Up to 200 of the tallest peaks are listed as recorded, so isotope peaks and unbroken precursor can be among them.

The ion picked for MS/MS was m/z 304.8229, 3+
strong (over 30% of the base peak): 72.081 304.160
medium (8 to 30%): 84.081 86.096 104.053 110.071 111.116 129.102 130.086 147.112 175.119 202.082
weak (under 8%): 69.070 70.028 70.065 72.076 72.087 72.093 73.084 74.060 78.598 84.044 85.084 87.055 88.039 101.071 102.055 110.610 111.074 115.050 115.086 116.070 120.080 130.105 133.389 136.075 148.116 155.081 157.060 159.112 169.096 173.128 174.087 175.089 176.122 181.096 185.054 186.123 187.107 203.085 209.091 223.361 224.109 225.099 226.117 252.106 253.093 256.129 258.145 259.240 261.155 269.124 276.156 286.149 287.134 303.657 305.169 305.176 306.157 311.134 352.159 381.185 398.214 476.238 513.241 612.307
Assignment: VSNVDHNK (0.99)
Precursor mass error: +0.8 ppm
Share of listed intensity explained: 54%
Protein: Large ribosomal subunit protein uL2m (MRPL2, Q5T653)
Residues the ladder does not order: V1-S2
Annotation: 72.081 -> Imm-V, 73.084 -> Imm-V iso1, 74.060 -> y1^2+, 84.081 -> Imm-K-NH3, 85.084 -> Imm-K-NH3 iso1, 87.055 -> Imm-N, 88.039 -> Imm-D, 110.071 -> Imm-H, 111.074 -> Imm-H iso1, 129.102 -> y1-H2O, 130.086 -> y1-NH3, 130.105 -> y1-H2O iso1, 147.112 -> y1, 148.116 -> y1 iso1, 159.112 -> a2, 169.096 -> b2-H2O, 174.087 -> internal SN-CO, 187.107 -> b2, 202.082 -> internal SN, 203.085 -> internal SN iso1, 225.099 -> internal DH-CO, 252.106 -> internal HN, 253.093 -> internal DH, 261.155 -> y2, 352.159 -> internal VDH, 381.185 -> y3-NH3, 398.214 -> y3, 513.241 -> y4, 612.307 -> y5

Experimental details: Species listed for the study: Caenorhabditis elegans and Homo sapiens. The peptides result from digestion with trypsin. Tandem mass spectra were obtained on Q Exactive HF by means of HCD fragmentation.